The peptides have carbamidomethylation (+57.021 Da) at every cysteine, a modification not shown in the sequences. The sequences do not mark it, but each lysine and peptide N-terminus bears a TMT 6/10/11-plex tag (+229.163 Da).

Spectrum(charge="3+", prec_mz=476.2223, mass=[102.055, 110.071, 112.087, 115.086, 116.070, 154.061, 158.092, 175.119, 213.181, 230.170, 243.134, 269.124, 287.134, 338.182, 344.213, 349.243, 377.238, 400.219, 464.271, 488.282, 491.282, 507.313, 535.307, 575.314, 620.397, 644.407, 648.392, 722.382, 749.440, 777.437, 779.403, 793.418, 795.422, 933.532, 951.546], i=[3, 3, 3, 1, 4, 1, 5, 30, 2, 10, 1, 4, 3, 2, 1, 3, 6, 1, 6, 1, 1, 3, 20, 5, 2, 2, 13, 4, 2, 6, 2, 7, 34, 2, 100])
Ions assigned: 110.071 [imm. H], 112.087 [imm. R-NH3], 158.092 [y1-NH3], 175.119 [y1], 230.170 [cleaved tag], 338.182 [y2], 344.213 [b1], 491.282 [b2]
Proposed sequence: NFHCWDYR
Confidence: 90%
Modified residues: only the fixed ones; Molecular formula: C62[13C]4H88N17[15N]O16S; Error: -0.0 ppm; Share of listed intensity explained: 19%; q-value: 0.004; Protein match: Geranylgeranyl transferase type-2 subunit alpha (RABGGTA, Q92696); Species: Homo sapiens

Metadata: The sample was taken from Homo sapiens. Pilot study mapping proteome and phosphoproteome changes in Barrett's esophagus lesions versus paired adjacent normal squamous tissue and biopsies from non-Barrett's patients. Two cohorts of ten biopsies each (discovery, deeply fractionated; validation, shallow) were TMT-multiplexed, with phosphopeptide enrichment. Conditions of this sample: material: esophageal biopsy; multiplexed: Barrett's esophagus, paired adjacent normal and non-Barrett's control biopsies. Digestion protease: trypsin. The mass spectrometer was Q Exactive HF-X. Fragments with a clear isotope pattern were recalculated as singly charged ions.